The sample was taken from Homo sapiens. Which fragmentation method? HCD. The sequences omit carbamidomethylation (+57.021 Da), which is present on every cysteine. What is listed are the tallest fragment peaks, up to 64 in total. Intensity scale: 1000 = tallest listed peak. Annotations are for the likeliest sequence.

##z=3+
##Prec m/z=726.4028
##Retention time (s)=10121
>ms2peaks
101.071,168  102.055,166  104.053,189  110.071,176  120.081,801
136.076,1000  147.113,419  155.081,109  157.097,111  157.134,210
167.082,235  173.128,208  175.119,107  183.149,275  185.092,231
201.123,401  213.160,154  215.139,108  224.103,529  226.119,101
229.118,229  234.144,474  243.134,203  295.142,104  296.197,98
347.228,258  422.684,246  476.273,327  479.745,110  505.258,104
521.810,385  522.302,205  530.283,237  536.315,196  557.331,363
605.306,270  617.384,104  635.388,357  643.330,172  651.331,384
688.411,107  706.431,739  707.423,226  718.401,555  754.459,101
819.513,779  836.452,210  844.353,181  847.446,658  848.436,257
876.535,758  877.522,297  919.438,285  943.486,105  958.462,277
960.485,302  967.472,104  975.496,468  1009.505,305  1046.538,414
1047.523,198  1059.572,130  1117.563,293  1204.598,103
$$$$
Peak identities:
y1 +K	147.113
y2 +S	234.144
y3 +L	347.228
y4 +E	476.273
y5 +E	605.306
y6 +L	718.401
y7 +E	847.446
y8 +Q	975.496
y9 +A	1046.538
y10 +A	1117.563
y11 +S	1204.598
y12(2+) +P	651.331
b5	536.315
b6 +V	635.388
b7 +A	706.431
b8 +L	819.513
b9 +G	876.535
y8-17	958.462
y8-17(2+)	479.745
b6-18	617.384
b7-18	688.411
b11-18(2+)	521.810
b12-18(2+)	557.331
a2	157.134
GP internal	155.081
PS-28 internal	157.097
PS-18 internal	167.082
TV-28 internal	173.128
PS internal	185.092
TV internal	201.123
EL-28 internal	215.139
EL internal	243.134
Imm-Q	101.071
Imm-E	102.055
Imm-H	110.071
Ranking: {"AIIHTVALGPSAAQELEELSK": 0.99}
Mods: none
Monoisotopic mass: 2176.1739 Da
Precursor error: +5.8 ppm
Explained intensity: 61%
Protein: Calcium-activated chloride channel regulator 1 (CLCA1, A8K7I4)
Organism: Homo sapiens
Residues whose order the peaks leave open: A1-T5